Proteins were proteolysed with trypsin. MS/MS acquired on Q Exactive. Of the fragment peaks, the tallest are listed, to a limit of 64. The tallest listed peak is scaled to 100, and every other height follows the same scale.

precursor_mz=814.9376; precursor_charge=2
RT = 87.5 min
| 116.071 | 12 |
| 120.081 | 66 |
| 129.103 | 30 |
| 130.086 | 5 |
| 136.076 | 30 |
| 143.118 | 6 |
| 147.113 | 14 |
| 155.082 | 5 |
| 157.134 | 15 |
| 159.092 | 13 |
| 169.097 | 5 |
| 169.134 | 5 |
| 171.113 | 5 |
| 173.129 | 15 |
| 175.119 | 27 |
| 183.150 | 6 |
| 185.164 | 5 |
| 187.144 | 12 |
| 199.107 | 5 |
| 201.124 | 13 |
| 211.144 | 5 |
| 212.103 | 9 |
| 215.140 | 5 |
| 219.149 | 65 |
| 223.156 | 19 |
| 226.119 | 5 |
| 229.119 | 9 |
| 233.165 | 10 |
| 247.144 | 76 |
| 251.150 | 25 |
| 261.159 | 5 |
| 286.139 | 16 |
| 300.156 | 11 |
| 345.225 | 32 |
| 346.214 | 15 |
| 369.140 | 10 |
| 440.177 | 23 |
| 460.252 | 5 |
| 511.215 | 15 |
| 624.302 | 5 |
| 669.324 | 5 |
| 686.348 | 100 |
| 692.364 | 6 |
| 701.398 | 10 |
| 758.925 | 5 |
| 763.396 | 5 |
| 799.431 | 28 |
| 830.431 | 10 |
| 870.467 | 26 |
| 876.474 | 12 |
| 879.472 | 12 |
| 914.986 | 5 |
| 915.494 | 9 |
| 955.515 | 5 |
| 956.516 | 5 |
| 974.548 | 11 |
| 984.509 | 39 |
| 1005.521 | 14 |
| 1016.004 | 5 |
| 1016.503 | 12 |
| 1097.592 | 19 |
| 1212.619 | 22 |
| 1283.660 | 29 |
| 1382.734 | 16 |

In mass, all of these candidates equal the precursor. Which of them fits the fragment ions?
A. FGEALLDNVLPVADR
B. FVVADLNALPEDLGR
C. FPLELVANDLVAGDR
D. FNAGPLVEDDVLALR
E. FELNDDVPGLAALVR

Best fit: B

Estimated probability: 99%
Ions assigned: {"120.08": "immonium F", "143.12": "VA-28 internal", "171.11": "VA internal", "175.12": "y1", "183.15": "LP-28 internal", "201.12": "DL-28 internal", "211.14": "LP internal", "219.15": "a2", "229.12": "DL internal", "247.14": "b2", "286.14": "VAD internal", "300.16": "ADL internal", "345.23": "y3", "346.21": "b3", "460.25": "y4", "669.32": "y6-17", "686.35": "y6", "799.43": "y7", "870.47": "y8", "984.51": "y9", "1097.59": "y10", "1212.62": "y11", "1283.66": "y12", "1382.73": "y13"}